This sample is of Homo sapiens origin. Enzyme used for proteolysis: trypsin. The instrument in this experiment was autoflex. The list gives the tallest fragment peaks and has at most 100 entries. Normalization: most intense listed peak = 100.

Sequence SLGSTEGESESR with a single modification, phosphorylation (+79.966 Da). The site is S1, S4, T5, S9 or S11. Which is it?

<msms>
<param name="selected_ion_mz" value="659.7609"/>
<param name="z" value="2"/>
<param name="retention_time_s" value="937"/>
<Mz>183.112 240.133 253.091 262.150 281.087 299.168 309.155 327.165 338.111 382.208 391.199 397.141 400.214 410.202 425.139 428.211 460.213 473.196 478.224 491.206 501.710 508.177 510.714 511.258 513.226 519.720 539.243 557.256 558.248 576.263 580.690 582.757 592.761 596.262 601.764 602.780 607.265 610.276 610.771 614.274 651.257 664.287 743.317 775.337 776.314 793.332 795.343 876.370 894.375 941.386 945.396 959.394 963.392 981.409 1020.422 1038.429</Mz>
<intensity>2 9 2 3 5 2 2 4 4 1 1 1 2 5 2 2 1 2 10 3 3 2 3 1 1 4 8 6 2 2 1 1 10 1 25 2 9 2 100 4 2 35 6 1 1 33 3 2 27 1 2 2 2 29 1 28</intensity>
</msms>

With the modification on S1 there is a fit to b2 at 281.087, y9 at 981.409 and y10 at 1038.429; with it on S4 there is not. The signal assigned to y8 at 894.375, y9 at 981.409 and y10 at 1038.429 is compatible with S1 and not with T5. Ion(s) y6 at 664.287, y7 at 793.332 and y9 at 981.409: match for S1, no match for S9. With the modification at S1, the peptide reads S[Phospho]LGSTEGESESR.

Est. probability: 0.99
Peak annotations: 183.112 -> b2-H3PO4; 240.133 -> b3-H3PO4; 253.091 -> a2; 262.150 -> y2; 281.087 -> b2; 327.165 -> b4-H3PO4; 338.111 -> b3; 391.199 -> y3; 425.139 -> b4; 428.211 -> b5-H3PO4; 460.213 -> y4-H2O; 478.224 -> y4; 491.206 -> y9²⁺; 508.177 -> b5-H2O; 510.714 -> y10-H2O²⁺; 519.720 -> y10²⁺; 557.256 -> b6-H3PO4; 576.263 -> y11²⁺; 607.265 -> y5; 610.771 -> p-H3PO4²⁺; 614.274 -> b7-H3PO4; 651.257 -> p-NH3²⁺; 664.287 -> y6; 743.317 -> b8-H3PO4; 776.314 -> y7-NH3; 793.332 -> y7; 876.370 -> y8-H2O; 894.375 -> y8; 959.394 -> b10-H3PO4; 963.392 -> y9-H2O; 981.409 -> y9; 1020.422 -> y10-H2O; 1038.429 -> y10